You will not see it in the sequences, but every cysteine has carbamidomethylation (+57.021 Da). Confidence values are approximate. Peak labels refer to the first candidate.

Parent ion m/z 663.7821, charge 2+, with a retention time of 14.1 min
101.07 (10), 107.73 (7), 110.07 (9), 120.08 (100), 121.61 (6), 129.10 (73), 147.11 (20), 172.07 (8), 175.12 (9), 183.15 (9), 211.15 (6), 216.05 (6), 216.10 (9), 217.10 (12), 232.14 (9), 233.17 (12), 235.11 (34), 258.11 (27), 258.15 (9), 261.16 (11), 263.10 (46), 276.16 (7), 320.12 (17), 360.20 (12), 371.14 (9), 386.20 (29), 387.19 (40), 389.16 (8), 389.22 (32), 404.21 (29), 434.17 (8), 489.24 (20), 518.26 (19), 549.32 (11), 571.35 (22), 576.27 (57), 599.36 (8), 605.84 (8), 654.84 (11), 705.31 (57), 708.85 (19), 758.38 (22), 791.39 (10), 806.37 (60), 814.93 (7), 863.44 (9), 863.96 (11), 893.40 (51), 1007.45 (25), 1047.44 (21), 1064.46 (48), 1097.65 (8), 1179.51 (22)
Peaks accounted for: 101.07 = Q immonium | 120.08 = F immonium | 172.07 = internal GN | 175.12 = y1 | 232.14 = y2 | 235.11 = a2 | 258.11 = internal EQ | 263.10 = b2 | 320.12 = b3 | 360.20 = y3 | 434.17 = b4 | 489.24 = y4 | 576.27 = y5 | 705.31 = y6 | 806.37 = y7 | 893.40 = y8 | 1007.45 = y9 | 1047.44 = y10-NH3 | 1064.46 = y10 | 1179.51 = y11
Call: FDGNSTESEQGR
How sure: high
Modified residues: none; Elemental formula: C52H79N17O24; Calculated monoisotopic mass: 1325.5484 Da; Bond coverage: 11 of 11; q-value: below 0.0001; Measured neutral mass: 1325.550 Da; Order taken from the database: none

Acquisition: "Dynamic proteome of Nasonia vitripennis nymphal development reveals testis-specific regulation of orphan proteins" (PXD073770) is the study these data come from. The origin of the sample is Nasonia vitripennis. The digestion used trypsin. Note that the instrument was Q Exactive HF.